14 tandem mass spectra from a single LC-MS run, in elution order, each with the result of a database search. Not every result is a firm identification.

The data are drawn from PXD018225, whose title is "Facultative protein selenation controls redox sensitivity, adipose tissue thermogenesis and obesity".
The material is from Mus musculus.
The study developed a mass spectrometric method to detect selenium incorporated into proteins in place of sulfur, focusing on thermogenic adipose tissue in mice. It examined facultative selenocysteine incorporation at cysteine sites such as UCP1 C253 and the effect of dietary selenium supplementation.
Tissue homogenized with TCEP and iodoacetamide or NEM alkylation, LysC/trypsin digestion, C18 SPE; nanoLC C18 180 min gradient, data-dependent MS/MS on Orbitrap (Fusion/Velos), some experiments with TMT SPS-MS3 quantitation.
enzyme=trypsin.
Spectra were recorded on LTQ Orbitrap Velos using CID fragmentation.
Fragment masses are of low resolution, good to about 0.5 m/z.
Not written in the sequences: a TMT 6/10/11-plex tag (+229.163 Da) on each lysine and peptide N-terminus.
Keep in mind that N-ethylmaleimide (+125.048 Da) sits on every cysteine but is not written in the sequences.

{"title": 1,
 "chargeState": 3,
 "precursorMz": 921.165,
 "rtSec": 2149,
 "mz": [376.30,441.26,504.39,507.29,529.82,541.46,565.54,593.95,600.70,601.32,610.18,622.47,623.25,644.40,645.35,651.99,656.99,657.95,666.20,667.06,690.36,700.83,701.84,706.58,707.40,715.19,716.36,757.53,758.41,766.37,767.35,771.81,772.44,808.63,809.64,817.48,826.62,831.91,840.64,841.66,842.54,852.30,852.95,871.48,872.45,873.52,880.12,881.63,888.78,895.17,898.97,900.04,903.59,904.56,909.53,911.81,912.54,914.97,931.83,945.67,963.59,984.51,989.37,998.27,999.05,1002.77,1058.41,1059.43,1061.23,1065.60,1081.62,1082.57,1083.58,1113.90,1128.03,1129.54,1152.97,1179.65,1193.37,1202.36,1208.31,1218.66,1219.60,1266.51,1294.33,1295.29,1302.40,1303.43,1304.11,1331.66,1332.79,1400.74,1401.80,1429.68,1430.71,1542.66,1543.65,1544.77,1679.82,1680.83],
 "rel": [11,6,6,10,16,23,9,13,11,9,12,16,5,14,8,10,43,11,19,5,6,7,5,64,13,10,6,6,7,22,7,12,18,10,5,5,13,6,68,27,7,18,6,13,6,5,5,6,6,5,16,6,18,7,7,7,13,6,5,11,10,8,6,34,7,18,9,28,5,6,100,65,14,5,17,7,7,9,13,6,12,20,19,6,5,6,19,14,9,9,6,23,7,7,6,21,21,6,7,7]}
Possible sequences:
- VQGHDYEAGGSVIHPLNLHMK at M+1, probable, 95%
Matched intensity: 61%
Bond coverage: 14 of 20
Order taken from the database: V1-D5, Y6-E7, S11-V12
Interpreted peaks:
1081.62 y7
840.64 b14(2+)
1082.57 y7+i
706.58 b18(3+) or b12-18(2+)
656.99 b11-18(2+)
998.27 y16(2+)
1059.43 b18(2+)
541.46 y7(2+)
766.37 b5
1543.65 b13+i
1542.66 b13
1218.66 y8
1219.60 y8+i
1002.77 b17(2+)
852.30 y14(2+)
1128.03 b19(2+)
529.82 b7(2+)
622.47 b10(2+)
644.40 y3
871.48 y5
593.95 b9(2+)
1193.37 b20(2+)
771.81 b13(2+)
945.67 b16(2+)
376.30 y1
715.19 b12(2+)
507.29 y2
1058.41 b7
1331.66 y9
565.54 b8(2+)
984.51 y6
645.35 y3+i
1129.54 b8
1679.82 b14
1680.83 b14+i
767.35 b5+i
1429.68 b12
1332.79 y9+i
872.45 y5+i
757.53 y4
914.97 p-18(3+)

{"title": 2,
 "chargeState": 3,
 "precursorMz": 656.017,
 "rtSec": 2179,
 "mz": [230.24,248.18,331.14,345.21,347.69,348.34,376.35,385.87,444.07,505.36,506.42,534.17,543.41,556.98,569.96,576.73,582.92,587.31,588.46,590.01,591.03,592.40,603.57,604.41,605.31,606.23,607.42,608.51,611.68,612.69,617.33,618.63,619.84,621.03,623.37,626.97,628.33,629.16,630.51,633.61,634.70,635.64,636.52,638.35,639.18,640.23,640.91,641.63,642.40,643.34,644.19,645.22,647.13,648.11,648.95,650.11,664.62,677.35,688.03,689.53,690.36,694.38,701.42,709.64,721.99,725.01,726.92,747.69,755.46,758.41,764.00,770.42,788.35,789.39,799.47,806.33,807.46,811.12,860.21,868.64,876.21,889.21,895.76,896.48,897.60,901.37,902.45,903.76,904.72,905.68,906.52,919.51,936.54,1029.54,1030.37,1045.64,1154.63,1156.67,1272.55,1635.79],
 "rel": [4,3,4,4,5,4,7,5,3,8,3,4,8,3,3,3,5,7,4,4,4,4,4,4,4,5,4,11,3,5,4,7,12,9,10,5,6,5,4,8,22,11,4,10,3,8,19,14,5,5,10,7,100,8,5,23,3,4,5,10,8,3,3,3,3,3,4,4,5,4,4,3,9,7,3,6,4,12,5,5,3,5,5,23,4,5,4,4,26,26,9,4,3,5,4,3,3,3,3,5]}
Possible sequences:
- DLENSLQIEAYERR at M+1, probable, 85%
Matched intensity: 14%
Bond coverage: 9 of 13
Order taken from the database: L2-E3, I8-E9, Y11-E12
Interpreted peaks:
650.11 p-18(3+)
811.12 y13(2+)
623.37 y4
788.35 b5
587.31 b3
1029.54 b7
901.37 b6
677.35 y5-17
345.21 b1
331.14 y2
1030.37 b7+i
902.45 b6+i
694.38 y5
770.42 b5-18
701.42 b4
936.54 y7

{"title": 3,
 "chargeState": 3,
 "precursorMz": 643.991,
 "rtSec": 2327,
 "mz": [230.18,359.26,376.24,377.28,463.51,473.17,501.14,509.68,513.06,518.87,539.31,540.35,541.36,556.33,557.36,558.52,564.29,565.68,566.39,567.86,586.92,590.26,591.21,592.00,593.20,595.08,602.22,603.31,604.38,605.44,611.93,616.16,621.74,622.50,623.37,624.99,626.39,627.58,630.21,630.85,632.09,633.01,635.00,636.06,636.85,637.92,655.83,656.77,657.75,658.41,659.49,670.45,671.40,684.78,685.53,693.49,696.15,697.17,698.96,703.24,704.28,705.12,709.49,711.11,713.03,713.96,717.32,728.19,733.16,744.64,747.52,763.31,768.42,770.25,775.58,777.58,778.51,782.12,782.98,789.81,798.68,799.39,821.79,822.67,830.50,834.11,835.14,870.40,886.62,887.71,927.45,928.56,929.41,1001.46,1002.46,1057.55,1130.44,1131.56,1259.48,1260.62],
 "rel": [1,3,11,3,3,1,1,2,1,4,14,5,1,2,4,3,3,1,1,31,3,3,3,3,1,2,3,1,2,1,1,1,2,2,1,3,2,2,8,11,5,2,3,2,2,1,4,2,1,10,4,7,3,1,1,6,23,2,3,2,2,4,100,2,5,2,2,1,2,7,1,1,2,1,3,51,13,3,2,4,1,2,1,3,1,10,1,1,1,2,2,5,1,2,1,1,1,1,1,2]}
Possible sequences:
- NNVTPDMEEMYK at M+1, probable, 90%
Matched intensity: 28%
Bond coverage: 6 of 11
Order taken from the database: N1-V3, P5-M7
Interpreted peaks:
777.58 b11(2+)
696.15 b10(2+)
539.31 y2
376.24 y1
658.41 b4
670.45 y3
928.56 y5
557.36 b3
659.49 b4+i
377.28 y1+i
359.26 y1-17
671.40 y3+i
929.41 y5+i

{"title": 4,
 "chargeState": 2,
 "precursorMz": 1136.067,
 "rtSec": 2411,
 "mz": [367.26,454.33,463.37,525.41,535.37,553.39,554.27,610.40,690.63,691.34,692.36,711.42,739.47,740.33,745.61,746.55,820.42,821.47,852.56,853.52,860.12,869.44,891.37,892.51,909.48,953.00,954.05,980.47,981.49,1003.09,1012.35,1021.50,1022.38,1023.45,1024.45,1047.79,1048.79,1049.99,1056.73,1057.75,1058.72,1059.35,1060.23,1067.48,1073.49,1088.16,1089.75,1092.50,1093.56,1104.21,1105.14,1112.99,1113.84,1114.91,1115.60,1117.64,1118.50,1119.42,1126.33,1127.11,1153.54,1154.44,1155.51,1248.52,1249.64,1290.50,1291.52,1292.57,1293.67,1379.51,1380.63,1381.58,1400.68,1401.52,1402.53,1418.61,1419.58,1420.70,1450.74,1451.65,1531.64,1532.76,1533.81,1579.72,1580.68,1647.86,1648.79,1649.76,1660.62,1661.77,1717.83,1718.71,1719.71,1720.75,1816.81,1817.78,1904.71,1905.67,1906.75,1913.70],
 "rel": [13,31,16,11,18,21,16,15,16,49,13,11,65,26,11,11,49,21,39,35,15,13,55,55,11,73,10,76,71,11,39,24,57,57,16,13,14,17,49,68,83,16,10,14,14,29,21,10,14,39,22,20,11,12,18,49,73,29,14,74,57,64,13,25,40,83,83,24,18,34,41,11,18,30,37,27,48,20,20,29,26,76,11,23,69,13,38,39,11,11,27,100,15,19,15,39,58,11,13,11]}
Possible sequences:
- HSVGELQHMMAECSK at M+1, confident, 98%
Matched intensity: 34%
Bond coverage: 13 of 14
Order taken from the database: S14-K15
Interpreted peaks:
1290.50 y8
1291.52 y8+i
980.47 b7
739.47 b5
1153.54 y7
1022.38 y6
891.37 y5
691.34 y3
1117.64 b8
820.42 y4
852.56 b6
1379.51 b10
454.33 b2
1418.61 y9
1717.83 y12
740.33 b5+i
1531.64 y10
1248.52 b9
1579.72 b12
821.47 y4+i
553.39 b3
1450.74 b11
535.37 b3-18
463.37 y2
610.40 b4
1816.81 y13
367.26 b1
692.36 y3+i
711.42 a5
1660.62 y11
525.41 a3
1661.77 y11+i

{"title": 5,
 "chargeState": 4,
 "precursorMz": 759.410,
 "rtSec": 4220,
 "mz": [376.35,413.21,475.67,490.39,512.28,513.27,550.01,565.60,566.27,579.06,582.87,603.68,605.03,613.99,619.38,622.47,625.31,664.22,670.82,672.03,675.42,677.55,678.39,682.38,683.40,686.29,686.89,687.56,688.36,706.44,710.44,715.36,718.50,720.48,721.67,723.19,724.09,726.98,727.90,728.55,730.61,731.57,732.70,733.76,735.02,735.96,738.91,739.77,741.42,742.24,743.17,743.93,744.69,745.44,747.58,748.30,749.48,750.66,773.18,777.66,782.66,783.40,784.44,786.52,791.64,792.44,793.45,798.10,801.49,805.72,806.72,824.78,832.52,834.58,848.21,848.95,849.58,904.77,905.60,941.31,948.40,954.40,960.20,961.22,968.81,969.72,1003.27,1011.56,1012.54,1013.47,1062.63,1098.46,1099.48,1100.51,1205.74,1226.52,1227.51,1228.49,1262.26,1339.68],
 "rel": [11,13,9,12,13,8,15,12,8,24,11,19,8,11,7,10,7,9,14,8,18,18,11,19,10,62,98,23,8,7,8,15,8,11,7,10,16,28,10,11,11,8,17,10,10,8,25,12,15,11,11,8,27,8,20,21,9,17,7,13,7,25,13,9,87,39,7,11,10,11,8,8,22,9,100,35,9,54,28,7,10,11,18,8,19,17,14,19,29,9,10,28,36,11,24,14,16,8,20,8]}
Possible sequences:
- RLEGIENDSQPILLQSCTGLVTHR at M+1, probable, 90%
Matched intensity: 32%
Bond coverage: 13 of 23
Order taken from the database: R1-D8, C17-T18, T22-R24
Interpreted peaks:
848.21 b13(2+)
791.64 b12(2+)
686.29 b10(2+)
904.77 b14(2+)
1098.46 y9
726.98 y12(2+)
783.40 y7 or y13(2+)
579.06 b8(2+)
682.38 y6
968.81 b15(2+)
1011.56 y8
1226.52 y10
413.21 y3
512.28 y4
622.47 b9(2+)
683.40 y6+i
735.02 b11(2+)
1339.68 y11
625.31 y5

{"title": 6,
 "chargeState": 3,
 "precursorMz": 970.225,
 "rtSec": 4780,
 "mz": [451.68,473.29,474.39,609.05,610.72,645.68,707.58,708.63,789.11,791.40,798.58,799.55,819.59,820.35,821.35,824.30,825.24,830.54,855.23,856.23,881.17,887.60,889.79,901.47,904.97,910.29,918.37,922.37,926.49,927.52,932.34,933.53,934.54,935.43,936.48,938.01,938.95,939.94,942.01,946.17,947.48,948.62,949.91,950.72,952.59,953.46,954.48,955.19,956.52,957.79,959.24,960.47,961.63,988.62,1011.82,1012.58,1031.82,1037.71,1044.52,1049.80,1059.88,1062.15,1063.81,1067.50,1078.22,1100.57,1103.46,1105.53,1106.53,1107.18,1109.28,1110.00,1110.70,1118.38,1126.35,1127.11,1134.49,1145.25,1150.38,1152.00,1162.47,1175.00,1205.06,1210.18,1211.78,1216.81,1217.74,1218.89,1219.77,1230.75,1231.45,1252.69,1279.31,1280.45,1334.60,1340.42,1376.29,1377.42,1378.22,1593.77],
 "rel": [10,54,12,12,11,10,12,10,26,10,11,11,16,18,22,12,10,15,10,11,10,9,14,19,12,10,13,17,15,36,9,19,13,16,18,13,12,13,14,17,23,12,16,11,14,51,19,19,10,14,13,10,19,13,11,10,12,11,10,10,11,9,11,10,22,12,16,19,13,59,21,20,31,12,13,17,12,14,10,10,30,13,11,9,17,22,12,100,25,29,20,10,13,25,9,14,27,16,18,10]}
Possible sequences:
- QEVAYIGITSSDVVWEAKPK at M+1, probable, 90%
Matched intensity: 12%
Bond coverage: 7 of 19
Order taken from the database: Q1-A4, G7-V14, W15-E16, P19-K20
Interpreted peaks:
473.29 y2
1216.81 y6
933.53 b6
901.47 y4
820.35 b5
830.54 y3
1126.35 y16(2+)
934.54 b6+i
1217.74 y6+i
474.39 y2+i
1044.52 y15(2+)

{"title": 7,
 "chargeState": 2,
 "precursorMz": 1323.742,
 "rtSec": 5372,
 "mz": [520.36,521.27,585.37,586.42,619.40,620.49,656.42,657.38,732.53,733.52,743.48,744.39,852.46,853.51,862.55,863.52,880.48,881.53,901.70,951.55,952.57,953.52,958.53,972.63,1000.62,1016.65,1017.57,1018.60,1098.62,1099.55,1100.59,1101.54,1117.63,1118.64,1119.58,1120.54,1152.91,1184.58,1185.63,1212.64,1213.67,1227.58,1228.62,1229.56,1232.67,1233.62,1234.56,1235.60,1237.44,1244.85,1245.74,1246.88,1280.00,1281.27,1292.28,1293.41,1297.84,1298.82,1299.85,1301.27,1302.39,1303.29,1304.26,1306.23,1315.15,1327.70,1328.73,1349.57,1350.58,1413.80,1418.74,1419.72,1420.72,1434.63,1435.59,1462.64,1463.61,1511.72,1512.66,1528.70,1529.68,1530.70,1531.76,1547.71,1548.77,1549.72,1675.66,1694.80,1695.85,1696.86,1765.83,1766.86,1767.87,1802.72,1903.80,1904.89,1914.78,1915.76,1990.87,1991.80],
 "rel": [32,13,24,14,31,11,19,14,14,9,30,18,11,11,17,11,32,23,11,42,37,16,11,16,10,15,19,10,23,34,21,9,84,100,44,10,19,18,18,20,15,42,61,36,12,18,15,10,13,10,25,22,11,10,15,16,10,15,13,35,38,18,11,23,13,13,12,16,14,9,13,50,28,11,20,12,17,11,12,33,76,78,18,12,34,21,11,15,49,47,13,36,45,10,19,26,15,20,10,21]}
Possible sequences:
- LLEASHAFEVSDTGN[Deamidated]LIVSGK, possible, 60%
- LLEASHAFEVSDTGNLIVSGK at M+1, unlikely, 25%
The extra dalton could be deamidation or an isotope peak.
Interpreted peaks (first sequence):
1118.64 y9
1419.72 y12
1695.85 y14
1696.86 y14+i
1767.87 y15+i
1119.58 y9+i
951.55 b7
1227.58 b9
1766.86 y15
1548.77 y13
1528.70 b12
520.36 y3
880.48 b6
619.40 y4
743.48 b5
1420.72 y12+i
585.37 b3
1098.62 b8
1549.72 y13+i
656.42 b4
1017.57 y8
744.39 b5+i
1233.62 y10
862.55 b6-18
1234.56 y10+i
732.53 y5
521.27 y3+i
620.49 y4+i
863.52 b6-18+i
852.46 a6
1018.60 y8+i
1990.87 y17
1413.80 b11

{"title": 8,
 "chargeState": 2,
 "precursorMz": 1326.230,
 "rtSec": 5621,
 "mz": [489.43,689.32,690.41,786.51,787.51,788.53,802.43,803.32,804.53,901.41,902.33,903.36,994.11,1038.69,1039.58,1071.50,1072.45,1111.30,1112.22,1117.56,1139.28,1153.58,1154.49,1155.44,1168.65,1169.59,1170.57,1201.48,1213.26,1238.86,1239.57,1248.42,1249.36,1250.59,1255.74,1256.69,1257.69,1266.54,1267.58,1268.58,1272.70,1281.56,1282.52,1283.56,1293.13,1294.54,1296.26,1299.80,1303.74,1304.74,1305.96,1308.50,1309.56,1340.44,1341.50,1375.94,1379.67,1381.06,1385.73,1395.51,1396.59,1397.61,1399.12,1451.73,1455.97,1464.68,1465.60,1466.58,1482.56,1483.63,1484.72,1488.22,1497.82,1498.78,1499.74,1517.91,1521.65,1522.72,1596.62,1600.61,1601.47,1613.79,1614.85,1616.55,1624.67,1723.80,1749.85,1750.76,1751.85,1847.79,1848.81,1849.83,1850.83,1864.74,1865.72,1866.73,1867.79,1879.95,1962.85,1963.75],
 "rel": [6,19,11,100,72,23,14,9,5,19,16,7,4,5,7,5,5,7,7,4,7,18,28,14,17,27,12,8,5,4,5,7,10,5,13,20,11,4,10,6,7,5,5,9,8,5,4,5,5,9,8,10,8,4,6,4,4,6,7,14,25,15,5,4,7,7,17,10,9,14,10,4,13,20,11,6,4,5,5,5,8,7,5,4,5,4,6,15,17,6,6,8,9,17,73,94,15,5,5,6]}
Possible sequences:
- DTQDIVHDLESPGIDPSIIK at M+1, possible, 55%
- DTQ[Deamidated]DIVHDLESPGIDPSIIK, possible, 40%
The extra dalton could be deamidation or an isotope peak.
Interpreted peaks (first sequence):
786.51 y5
901.41 b6 or y6
689.32 y4 or b4
1153.58 b8
1465.60 b11-17
1864.74 b15
1168.65 y9
1395.51 b10
802.43 b5
1255.74 y10
1497.82 y12
1466.58 b11-17+i
1249.36 b9-17
1482.56 b11
803.32 b5+i
1464.68 b11-18
1847.79 b15-17
489.43 y2
1848.81 b15-17+i
1071.50 y8
1266.54 b9

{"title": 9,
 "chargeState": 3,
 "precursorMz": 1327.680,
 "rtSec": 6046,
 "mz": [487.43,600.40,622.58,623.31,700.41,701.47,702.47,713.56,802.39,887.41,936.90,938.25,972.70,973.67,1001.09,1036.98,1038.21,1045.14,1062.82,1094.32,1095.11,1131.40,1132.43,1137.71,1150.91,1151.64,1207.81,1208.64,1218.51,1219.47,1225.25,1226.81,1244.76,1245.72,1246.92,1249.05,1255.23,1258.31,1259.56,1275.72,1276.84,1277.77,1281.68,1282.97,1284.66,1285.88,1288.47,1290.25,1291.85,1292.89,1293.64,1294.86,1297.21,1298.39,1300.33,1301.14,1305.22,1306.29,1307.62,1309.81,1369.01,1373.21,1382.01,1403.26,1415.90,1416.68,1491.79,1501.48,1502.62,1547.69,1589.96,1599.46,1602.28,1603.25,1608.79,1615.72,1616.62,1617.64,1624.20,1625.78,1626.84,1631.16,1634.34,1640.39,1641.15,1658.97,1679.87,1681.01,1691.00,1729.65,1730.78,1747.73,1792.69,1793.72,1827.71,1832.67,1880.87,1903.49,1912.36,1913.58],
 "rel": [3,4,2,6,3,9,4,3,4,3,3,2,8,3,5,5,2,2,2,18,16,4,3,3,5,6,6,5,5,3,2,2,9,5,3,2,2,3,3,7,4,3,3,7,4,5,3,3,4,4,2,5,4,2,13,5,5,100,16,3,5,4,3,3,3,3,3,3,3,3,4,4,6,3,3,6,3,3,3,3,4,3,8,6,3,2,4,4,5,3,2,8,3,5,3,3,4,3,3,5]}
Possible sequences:
- SAVLISSKPGCFVAGADIN[Deamidated]M[Oxidation]LSSCTTPQEATR at M+1, likely, 80%
- SAVLISSKPGCFVAGADINM[Oxidation]LSSCTTPQEATR at M+2, unlikely, 5%
The extra dalton could be deamidation or an isotope peak.
Interpreted peaks (first sequence):
1094.32 b17(2+)
1244.76 b8
701.47 y6
1634.34 y27(2+)
1640.39 b26(2+)
1793.72 y15
1245.72 b8+i
1218.51 y10
600.40 b4
1131.40 y9
702.47 y6+i
802.39 y7
1626.84 b11
1281.68 b20(2+)
1132.43 y9+i
1219.47 y10+i
713.56 b5
1903.49 b31(2+)

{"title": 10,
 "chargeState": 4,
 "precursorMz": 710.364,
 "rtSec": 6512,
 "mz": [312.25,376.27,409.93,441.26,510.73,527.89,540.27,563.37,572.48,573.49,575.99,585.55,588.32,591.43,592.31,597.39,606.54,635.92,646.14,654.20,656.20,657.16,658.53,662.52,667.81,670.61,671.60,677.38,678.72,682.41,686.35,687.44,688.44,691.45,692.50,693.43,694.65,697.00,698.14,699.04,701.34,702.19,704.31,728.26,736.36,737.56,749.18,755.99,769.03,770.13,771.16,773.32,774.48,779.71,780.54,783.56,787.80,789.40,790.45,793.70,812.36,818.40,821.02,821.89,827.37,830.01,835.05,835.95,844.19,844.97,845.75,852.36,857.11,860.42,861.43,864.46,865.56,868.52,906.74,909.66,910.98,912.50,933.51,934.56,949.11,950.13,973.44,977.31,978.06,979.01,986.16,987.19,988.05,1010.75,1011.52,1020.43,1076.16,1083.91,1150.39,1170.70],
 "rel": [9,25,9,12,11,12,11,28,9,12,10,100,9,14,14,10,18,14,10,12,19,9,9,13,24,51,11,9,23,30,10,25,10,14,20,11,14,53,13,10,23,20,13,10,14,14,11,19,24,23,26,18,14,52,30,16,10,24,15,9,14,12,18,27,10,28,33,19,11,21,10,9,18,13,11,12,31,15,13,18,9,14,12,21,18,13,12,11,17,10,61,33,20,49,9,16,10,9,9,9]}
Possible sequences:
- ERISLLLDPGSFMESDMFVEHR at M+1, confident, 99%
Matched intensity: 28%
Bond coverage: 12 of 21
Order taken from the database: E1-L5, L7-D8, P9-F12, H21-R22
Interpreted peaks:
585.55 b8(2+)
697.00 b11-18(2+)
779.71 b12(2+)
670.61 y17(3+)
1010.75 b16(2+)
835.05 y14(2+)
687.44 y5
844.97 b13(2+)
909.66 b14(2+)
949.11 y16(2+)
1020.43 y8
818.40 y6
933.51 y7
441.26 y3
540.27 y4
1076.16 b17(2+)
688.44 y5+i
312.25 y2

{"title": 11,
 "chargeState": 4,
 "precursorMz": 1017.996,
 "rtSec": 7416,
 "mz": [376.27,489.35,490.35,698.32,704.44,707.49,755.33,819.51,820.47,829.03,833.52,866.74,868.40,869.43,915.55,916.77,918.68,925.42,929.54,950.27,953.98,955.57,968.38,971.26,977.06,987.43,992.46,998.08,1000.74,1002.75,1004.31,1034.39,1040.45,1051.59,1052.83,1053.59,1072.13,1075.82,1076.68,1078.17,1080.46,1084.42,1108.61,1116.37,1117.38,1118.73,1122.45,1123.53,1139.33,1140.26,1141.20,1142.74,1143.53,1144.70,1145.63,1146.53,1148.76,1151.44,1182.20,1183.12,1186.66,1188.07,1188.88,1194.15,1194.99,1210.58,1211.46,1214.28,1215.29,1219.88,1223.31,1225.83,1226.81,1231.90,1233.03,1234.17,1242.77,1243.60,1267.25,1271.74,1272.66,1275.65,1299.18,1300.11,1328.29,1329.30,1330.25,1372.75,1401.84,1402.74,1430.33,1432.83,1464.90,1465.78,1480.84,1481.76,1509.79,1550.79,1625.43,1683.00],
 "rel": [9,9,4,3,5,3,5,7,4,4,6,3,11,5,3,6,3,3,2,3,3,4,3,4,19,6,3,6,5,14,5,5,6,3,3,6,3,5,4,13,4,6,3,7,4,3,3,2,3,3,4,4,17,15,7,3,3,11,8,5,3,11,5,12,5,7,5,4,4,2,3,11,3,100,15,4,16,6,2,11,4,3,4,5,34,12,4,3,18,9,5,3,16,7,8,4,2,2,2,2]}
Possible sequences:
- VTDETSGCSLTCAQFHPDGLIFGTGTMDSQIK at M+1, probable, 90%
Matched intensity: 33%
Bond coverage: 12 of 31
Order taken from the database: V1-H16, P17-D18, G19-L20, T26-M27, S29-Q30
Interpreted peaks:
1231.90 b31(3+)
1328.29 b21(2+)
1401.84 b22(2+)
1271.74 b20(2+)
1188.07 y20-17(2+) or y20-18(2+)
376.27 y1
489.35 y2
1480.84 b24(2+)
819.51 y5
704.44 y4
1430.33 b23(2+)
1080.46 b16(2+)
490.35 y2+i
1186.66 b18(2+)
1108.61 y8
1051.59 y7
1625.43 b27(2+)

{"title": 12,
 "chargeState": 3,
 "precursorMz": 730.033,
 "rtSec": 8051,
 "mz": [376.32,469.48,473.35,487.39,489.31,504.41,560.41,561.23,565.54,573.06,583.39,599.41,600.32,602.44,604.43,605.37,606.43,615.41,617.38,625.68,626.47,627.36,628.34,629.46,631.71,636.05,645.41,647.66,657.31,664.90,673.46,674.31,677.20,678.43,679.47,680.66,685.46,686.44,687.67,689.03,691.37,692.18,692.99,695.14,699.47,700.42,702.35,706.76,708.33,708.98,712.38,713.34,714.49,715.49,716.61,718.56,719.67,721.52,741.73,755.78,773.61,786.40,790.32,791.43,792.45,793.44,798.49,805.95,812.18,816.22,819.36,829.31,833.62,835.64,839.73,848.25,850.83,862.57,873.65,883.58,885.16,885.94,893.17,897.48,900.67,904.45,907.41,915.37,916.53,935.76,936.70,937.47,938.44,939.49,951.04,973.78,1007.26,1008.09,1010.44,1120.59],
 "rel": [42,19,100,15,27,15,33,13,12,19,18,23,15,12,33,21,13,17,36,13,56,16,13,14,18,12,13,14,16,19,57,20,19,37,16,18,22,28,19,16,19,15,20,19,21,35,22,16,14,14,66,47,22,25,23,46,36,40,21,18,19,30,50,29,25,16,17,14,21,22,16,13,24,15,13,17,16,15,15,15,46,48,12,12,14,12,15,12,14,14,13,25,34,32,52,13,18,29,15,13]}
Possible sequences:
- WVYPSEQMFWNAMLR at M+1, possible, 60%
Interpreted peaks:
790.32 y6
885.16 b12(2+)
678.43 b3
560.41 b7(2+)
604.43 y5
791.43 y6+i
937.47 y7
699.47 b9(2+)
469.48 y7(2+)
1007.26 b14(2+)
679.47 b3+i
862.57 b5
487.39 a2

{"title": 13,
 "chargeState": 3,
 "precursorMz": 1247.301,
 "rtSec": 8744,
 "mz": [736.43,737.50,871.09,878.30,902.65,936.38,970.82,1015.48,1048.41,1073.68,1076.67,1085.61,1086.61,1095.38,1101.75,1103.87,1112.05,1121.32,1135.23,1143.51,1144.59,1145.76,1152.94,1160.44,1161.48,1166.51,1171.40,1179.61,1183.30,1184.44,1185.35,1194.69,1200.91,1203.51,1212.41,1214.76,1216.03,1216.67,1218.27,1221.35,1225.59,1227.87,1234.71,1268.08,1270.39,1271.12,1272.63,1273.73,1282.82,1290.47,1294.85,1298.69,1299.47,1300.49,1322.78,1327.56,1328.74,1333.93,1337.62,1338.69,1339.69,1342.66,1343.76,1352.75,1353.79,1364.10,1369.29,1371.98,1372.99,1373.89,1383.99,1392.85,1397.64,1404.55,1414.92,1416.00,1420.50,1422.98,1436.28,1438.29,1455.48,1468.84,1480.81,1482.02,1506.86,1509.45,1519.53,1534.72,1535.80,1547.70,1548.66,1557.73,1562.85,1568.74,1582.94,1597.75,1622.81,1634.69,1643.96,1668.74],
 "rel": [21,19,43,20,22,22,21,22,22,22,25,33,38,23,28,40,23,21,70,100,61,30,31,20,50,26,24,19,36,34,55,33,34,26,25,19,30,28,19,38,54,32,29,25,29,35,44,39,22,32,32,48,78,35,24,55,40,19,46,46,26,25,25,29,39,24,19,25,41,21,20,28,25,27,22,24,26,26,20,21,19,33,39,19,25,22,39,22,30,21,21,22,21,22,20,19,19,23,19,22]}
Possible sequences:
- SSPSLSILAGGQCNESVGYYVEPCIIESK at M+1, likely, 80%
Interpreted peaks:
1143.51 y7
1299.47 y19(2+)
1144.59 y7+i
1327.56 b12 or y20(2+)
1298.69 b22(2+)
1272.63 y8
1519.53 y24(2+)
1273.73 y8+i
1085.61 b9
1534.72 y10
970.82 y14(2+)

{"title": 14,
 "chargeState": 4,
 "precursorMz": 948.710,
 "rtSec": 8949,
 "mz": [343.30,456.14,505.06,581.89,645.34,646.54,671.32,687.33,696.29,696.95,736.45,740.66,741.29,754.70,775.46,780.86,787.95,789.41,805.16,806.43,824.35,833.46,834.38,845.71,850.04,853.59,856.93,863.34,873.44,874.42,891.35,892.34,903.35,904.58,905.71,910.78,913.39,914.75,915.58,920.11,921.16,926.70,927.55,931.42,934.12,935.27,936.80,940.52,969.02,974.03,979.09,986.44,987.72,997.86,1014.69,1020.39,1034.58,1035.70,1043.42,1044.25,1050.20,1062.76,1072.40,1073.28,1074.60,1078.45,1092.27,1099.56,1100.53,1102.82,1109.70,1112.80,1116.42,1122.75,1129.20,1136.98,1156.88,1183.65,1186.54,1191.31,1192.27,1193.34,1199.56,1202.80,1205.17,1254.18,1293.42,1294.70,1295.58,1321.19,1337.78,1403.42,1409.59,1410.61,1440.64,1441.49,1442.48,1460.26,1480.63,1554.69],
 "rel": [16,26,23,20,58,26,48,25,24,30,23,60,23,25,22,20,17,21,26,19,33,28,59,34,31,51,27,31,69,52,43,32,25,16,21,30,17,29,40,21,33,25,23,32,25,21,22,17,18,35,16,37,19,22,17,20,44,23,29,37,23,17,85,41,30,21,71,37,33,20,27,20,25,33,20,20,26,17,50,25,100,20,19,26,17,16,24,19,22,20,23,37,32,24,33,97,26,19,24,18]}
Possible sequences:
- NYDGDVQSDSVAQGYGSLGMMTSVLICPDGK at M+1, likely, 75%
- N[Deamidated]YDGDVQSDSVAQGYGSLGMMTSVLICPDGK, unlikely, 10%
The extra dalton could be deamidation or an isotope peak.
Interpreted peaks (first sequence):
1072.40 b19(2+)
1092.27 y18(2+)
873.44 y5
645.34 y4
853.59 y13(2+)
1034.58 b18-18(2+)
1099.56 y7
986.44 y6
1403.42 b25(2+)
1100.53 y7+i
1409.59 b11
914.75 b15(2+)
1043.42 b18(2+)
646.54 y4+i
1293.42 b10-17
1480.63 b12
1410.61 b11+i
1337.78 b24-18(2+)